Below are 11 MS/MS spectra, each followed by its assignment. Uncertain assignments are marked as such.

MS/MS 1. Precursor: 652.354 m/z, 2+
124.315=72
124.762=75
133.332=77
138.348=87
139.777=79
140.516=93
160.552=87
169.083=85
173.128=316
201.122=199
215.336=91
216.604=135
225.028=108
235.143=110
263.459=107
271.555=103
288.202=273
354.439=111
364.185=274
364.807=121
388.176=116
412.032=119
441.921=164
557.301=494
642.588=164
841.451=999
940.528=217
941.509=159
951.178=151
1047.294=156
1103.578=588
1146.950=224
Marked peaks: 288.20 (y2) | 557.30 (y5) | 841.45 (y8) | 1103.58 (y10) | 201.12 (b2) | 364.19 (b3) | 173.13 (a2)
Putative peptide: TVYVGNLPGDIR
P(correct): 0.50
Close rivals: SIYVGNLPGDIR - 0.35; other - 0.15

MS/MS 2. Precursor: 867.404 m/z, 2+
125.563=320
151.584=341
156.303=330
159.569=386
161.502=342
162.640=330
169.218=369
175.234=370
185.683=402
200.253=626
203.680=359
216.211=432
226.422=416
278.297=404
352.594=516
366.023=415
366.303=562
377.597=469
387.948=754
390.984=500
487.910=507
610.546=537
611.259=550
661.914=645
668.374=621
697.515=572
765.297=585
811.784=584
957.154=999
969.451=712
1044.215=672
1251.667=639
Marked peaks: no assignments
Putative peptide: no peptide assigned

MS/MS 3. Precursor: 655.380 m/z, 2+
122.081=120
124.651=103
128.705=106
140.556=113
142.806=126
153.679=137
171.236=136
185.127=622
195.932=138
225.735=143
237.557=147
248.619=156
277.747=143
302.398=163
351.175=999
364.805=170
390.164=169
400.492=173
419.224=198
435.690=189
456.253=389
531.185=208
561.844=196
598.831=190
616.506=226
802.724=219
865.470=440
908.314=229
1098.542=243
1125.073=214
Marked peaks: 865.47 (y8) | 598.83 (y11 2+) | 185.13 (b2)
Putative peptide: LAIFTALAFSQK
P(correct): 0.60
Close rivals: other - 0.40

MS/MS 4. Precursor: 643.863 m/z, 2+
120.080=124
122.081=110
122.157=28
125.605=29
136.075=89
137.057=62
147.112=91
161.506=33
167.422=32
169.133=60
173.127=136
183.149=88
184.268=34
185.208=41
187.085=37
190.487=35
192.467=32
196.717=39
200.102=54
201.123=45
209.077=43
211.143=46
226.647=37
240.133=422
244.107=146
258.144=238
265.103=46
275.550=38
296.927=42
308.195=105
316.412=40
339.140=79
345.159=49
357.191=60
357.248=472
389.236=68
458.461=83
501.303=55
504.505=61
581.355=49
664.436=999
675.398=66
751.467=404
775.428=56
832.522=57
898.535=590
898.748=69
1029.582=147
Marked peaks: 147.11 (y1) | 357.25 (y3) | 664.44 (y6) | 751.47 (y7) | 898.54 (y8) | 1029.58 (y9) | 258.14 (b3) | 240.13 (b3-H2O) | 173.13 (int(SL-CO)) | 183.15 (int(PL-CO)) | 201.12 (int(SL)) | 211.14 (int(PL)) | 308.20 (int(PPL)) | 120.08 (F immonium)
Putative peptide: GSLMFSPPLPLK
P(correct): 0.99
Close rivals: nothing close
Mods: none | Elemental formula: C61H99N13O15S | Share of listed intensity explained: 68% | Bonds covered: 6 of 11 | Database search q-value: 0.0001

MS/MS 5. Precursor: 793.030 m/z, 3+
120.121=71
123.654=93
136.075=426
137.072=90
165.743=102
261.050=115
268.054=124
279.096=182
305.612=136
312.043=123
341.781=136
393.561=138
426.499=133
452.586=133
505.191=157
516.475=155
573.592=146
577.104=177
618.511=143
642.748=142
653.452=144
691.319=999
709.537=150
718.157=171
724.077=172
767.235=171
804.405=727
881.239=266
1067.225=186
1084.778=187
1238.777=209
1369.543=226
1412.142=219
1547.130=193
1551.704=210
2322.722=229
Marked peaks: 691.32 (y6) | 804.41 (y7) | 279.10 (b2) | 136.08 (Y immonium)
Putative peptide: YDVGVEEAGEYTM(ox)ILNSDEVK
P(correct): 0.60
Close rivals: other - 0.40

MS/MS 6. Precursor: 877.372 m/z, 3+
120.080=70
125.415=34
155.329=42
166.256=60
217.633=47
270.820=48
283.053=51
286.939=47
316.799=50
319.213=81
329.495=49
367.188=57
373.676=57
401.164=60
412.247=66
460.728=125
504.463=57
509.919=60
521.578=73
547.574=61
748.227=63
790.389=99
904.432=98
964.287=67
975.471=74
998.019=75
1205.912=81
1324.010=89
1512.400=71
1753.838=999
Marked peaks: 217.63 (y4 2+) | 367.19 (y7 2+) | 790.39 (y8) | 904.43 (y9) | 975.47 (y10) | 120.08 (F immonium)
Putative peptide: ASGGSSGDDWMNAFNSAANGPSDSLSK
P(correct): 0.60
Close rivals: other - 0.40

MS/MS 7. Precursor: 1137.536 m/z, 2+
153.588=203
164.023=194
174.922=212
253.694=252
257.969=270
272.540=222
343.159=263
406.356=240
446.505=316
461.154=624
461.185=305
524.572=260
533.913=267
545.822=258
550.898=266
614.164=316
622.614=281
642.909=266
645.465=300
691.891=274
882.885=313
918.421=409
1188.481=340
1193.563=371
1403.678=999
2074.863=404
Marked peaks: 918.42 (y8) | 1193.56 (y10) | 1403.68 (y12) | 343.16 (b3)
Putative peptide: NVEADIDNPLFQNATQQNDK
P(correct): 0.60
Close rivals: other - 0.40

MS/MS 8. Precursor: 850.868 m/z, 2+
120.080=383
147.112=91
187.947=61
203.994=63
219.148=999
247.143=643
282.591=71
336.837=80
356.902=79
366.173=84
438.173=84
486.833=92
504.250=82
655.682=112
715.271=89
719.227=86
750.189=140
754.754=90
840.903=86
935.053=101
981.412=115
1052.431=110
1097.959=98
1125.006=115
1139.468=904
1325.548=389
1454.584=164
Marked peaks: 147.11 (y1) | 1052.43 (y9) | 1139.47 (y10) | 1325.55 (y11) | 1454.58 (y12) | 247.14 (b2) | 219.15 (a2) | 120.08 (F immonium)
Putative peptide: FVEWSANMMEEEAK
P(correct): 0.90
Close rivals: nothing close
Mods: none | Elemental formula: C74H109N17O25S2 | Share of listed intensity explained: 68% | Bonds covered: 5 of 13 | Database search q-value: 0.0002

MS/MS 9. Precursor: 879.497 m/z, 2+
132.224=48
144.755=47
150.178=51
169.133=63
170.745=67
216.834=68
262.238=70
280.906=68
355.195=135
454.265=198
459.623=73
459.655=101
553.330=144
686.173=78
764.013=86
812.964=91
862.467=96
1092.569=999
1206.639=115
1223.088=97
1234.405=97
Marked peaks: 1092.57 (y10) | 355.20 (b4) | 454.27 (b5) | 553.33 (b6) | 169.13 (a2)
Putative peptide: VPTGVVIPFGSMELALK
P(correct): 0.90
Close rivals: nothing close
Mods: none | Elemental formula: C82H136N18O22S | Share of listed intensity explained: 55% | Bonds covered: 4 of 16 | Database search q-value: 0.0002

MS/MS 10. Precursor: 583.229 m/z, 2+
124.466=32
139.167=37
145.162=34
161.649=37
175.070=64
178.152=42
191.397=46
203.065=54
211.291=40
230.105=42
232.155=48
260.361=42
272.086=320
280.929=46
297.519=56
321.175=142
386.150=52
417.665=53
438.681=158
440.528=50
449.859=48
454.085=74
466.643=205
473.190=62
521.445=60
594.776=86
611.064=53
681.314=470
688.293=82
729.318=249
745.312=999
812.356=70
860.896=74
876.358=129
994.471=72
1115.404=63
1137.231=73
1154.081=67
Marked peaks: 321.18 (y3) | 688.29 (y6) | 745.31 (y7) | 876.36 (y8) | 438.68 (y8 2+) | 203.07 (b2) | 681.31 (y7-CH4SO) | 812.36 (y8-CH4SO) | 473.19 (y9-H2O 2+) | 272.09 (b3-H2O) | 175.07 (a2)
Putative peptide: DSSMGGYM(ox)SSK
P(correct): 0.95
Close rivals: nothing close
Mods: oxidation on M8 | Elemental formula: C45H72N12O20S2 | Share of listed intensity explained: 59% | Bonds covered: 5 of 10 | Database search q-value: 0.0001

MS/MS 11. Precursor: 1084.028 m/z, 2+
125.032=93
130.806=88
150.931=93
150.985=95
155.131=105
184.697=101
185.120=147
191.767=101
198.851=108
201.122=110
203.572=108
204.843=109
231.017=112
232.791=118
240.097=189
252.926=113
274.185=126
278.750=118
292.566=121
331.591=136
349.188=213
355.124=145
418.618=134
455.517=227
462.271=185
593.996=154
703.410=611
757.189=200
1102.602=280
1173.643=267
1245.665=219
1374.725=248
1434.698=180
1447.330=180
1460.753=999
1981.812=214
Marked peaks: 349.19 (y3) | 462.27 (y4) | 703.41 (y6) | 1102.60 (y9) | 1173.64 (y10) | 1460.75 (y13) | 201.12 (y2-NH3)
Putative peptide: ATQQDYSEAANWVIQLMAK
P(correct): 0.90
Close rivals: nothing close
Mods: none | Elemental formula: C95H147N25O31S | Share of listed intensity explained: 40% | Bonds covered: 6 of 18 | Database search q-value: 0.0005

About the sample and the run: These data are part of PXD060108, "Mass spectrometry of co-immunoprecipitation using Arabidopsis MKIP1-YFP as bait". The sample is from Arabidopsis thaliana. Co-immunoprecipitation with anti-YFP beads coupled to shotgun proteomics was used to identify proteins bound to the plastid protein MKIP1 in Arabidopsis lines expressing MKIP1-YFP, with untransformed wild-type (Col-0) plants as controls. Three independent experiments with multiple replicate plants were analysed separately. The digestion used trypsin. The instrument in this experiment was Q Exactive. Multiply charged fragments may be listed at their singly charged m/z, since the data were charge-deconvoluted.